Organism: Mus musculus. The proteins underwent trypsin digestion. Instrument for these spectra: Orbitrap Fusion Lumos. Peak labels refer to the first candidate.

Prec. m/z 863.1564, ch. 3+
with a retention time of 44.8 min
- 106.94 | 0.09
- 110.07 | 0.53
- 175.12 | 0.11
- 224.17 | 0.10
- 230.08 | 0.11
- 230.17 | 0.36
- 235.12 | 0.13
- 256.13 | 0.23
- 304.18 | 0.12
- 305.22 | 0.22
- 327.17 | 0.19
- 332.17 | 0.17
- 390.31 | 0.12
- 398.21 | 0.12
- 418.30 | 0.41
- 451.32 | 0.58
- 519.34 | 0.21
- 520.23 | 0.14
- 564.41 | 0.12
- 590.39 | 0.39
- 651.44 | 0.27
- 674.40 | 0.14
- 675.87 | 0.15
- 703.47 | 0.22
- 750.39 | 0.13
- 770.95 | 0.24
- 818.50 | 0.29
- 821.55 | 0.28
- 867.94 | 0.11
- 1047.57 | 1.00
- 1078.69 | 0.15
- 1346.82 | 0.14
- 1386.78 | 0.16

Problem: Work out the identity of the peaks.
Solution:
451.32,y1 +K[TMTpro]
564.41,y2 +I
651.44,y3 +S
821.55,y5 +GL
1078.69,y8 +GTV
770.95,y12^2
418.30,b1 +[TMTpro]-I
519.34,b2 +T
590.39,b3 +A
703.47,b4 +L
818.50,b5 +D
1047.57,b8 +GGD
390.31,a1
230.08,int(DGG)
235.12,int(PH)
332.17,int(PPH)
110.07,immonium H
305.22,whole tag

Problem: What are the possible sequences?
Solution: [TMTpro]-ITALDGGDPPHMGTVGLSIK[TMTpro] [0.99]

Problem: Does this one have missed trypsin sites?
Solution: It has none.

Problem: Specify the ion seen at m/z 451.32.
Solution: m/z 451.32 = y1; the last residue (K), charge 1+.

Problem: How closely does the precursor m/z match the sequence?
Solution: The calculated m/z comes out at 863.1518, for an error of +5.3 ppm.